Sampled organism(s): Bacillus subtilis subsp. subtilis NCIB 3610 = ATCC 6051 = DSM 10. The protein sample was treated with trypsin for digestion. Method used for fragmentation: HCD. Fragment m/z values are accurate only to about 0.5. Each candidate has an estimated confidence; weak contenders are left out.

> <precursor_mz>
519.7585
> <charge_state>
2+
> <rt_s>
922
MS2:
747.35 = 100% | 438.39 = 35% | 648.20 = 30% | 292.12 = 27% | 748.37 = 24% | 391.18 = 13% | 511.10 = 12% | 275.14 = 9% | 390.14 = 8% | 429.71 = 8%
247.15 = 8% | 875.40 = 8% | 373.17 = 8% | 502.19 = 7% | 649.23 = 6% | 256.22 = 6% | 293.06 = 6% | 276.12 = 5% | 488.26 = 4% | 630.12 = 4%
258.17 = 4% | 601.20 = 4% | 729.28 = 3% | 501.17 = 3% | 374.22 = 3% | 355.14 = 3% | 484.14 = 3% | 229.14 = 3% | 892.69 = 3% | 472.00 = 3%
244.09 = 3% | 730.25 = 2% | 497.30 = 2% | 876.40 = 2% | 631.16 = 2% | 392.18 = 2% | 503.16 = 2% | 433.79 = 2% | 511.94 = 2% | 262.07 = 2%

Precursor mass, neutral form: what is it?
1037.502 Da, which is the difference m/z − 1.00728 multiplied by 2.

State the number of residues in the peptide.
8 residues.

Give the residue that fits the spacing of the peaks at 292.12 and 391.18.
The gap is 99.06, which matches valine (V), residue mass 99.07.

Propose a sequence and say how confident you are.
YKVEENEK (confidence 0.99)

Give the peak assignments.
y2-H2O+ (258.17), b2-NH3+ (275.14), y2+ (276.12), b2+ (292.12), y3+ (390.14), b3+ (391.18), b3+ isotope (392.18), y7-H2O++ or y7-NH3++ (429.71), y7++ (438.39), y4-H2O+ (501.17), y5+ (648.20), b5+ (649.23), y6-H2O+ (729.28), y6+ (747.35), y6+ isotope (748.37), y7+ (875.40), y7+ isotope (876.40)

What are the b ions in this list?
b2, b3 and b5.

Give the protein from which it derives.
Phosphoglucosamine mutase (glmM, O34824), residues 382 to 389.